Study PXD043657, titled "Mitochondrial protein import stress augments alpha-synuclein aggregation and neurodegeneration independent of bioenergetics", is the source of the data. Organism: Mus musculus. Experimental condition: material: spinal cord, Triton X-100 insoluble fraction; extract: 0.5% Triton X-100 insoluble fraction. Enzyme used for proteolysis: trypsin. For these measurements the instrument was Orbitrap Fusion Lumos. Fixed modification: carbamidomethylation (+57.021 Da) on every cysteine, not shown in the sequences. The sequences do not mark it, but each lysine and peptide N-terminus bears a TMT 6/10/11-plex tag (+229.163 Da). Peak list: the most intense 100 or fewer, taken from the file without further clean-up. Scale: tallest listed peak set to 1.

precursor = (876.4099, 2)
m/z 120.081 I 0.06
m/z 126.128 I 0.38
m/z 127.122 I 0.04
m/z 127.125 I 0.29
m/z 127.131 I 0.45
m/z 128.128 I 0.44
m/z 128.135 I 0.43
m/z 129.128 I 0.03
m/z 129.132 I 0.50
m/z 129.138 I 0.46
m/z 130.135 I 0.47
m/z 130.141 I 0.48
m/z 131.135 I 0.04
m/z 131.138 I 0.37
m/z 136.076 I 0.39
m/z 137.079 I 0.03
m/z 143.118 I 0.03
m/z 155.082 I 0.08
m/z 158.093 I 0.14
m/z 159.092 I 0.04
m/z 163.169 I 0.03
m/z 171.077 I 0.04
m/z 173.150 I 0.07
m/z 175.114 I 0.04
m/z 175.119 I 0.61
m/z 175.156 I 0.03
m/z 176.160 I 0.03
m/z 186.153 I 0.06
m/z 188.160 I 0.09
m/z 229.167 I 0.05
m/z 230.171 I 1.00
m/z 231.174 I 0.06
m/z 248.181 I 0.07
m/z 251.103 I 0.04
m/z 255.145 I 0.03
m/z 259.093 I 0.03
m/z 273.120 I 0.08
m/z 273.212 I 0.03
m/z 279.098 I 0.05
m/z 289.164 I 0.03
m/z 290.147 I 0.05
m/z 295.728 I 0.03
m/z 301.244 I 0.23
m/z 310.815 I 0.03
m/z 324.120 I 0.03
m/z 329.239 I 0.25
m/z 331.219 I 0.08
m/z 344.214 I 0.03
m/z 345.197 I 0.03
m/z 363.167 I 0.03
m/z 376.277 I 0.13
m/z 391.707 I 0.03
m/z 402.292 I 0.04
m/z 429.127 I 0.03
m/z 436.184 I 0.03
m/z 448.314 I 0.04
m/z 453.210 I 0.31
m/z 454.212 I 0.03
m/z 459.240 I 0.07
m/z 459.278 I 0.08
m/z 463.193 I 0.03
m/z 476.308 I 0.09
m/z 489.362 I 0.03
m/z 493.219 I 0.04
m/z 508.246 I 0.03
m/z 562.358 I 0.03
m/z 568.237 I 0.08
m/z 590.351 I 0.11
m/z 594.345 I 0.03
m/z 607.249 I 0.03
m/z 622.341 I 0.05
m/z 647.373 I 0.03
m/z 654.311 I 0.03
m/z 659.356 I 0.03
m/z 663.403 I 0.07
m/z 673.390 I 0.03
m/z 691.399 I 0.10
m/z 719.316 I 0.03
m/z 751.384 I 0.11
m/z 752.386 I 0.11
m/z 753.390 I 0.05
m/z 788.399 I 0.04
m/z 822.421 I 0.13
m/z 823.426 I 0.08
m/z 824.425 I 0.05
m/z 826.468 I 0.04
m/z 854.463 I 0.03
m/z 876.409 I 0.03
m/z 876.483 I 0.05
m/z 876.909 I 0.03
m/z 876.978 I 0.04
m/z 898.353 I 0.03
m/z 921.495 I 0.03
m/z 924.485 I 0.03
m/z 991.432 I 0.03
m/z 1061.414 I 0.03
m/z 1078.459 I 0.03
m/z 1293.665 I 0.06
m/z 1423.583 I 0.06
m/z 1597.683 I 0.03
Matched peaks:
mz,ion
120.081,Imm-F
126.128,reporter ion
127.122,reporter ion
127.125,reporter ion
127.131,reporter ion
128.128,reporter ion
128.135,reporter ion
129.128,reporter ion
129.132,reporter ion
129.138,reporter ion
130.135,reporter ion
130.141,reporter ion
131.135,reporter ion
131.138,reporter ion
136.076,Imm-Y
137.079,Imm-Y isotope
158.093,y1-NH3
175.119,y1
230.171,intact tag
231.174,intact tag isotope
251.103,internal-YS
273.120,y2-NH3
279.098,internal-DY
290.147,y2
301.244,a1
329.239,b1
363.167,internal-FNT
436.184,y3-NH3
448.314,a2
453.210,y3
454.212,y3 isotope
476.308,b2
562.358,a3
568.237,y4
590.351,b3
663.403,a4
673.390,b4-H2O
691.399,b4
826.468,a5
854.463,b5
876.409,precursor++
876.909,precursor++ isotope
898.353,y7
1061.414,y8
1423.583,y11
Matches:
1) VFNTYSNEDYDR: 0.99
PTMs: only the fixed ones
Chemical formula: C74[13C]4H111N18[15N]O27
Error: +2.9 ppm
Matched intensity: 77%
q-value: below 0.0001
Measured neutral mass: 1750.805 Da